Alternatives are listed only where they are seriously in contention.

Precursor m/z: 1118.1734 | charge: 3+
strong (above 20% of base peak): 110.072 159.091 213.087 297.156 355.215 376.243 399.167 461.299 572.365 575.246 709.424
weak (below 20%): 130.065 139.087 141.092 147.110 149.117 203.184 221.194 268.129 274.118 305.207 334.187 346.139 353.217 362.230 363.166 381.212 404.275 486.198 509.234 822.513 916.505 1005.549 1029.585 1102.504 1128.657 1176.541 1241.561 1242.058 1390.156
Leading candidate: [iTRAQ8plex]-APVHITTGSAGC[Carbamidomethyl]DENHDHFMPAQPDWSA 0.90
Modifications: an iTRAQ 8-plex tag on the N-terminus and carbamidomethylation on C12
Elemental formula: C137[13C]7H210N41[15N]O47S2
Error: +0.1 ppm
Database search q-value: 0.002
Residues whose order the peaks leave open: P2-V3, T6-H18, F19-M20, P21-Q23, P24-D25, W26-A28
Assignments: {"376.243": "b1", "159.091": "imm. W", "575.246": "y5", "213.087": "PD internal", "355.215": "b4 2+", "399.167": "PDW internal", "110.072": "imm. H", "572.365": "b3", "297.156": "PAQ internal", "709.424": "b4", "274.118": "WS internal", "486.198": "PDWS internal", "1242.058": "b20 2+ 13C", "363.166": "y3", "822.513": "b5", "1102.504": "b18 2+", "334.187": "PVH internal", "509.234": "PAQPD internal", "1241.561": "b20 2+"}

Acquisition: The sample was taken from Penaeus vannamei. Protein cleavage by trypsin. The mass spectrometer used for acquisition was Q Exactive HF.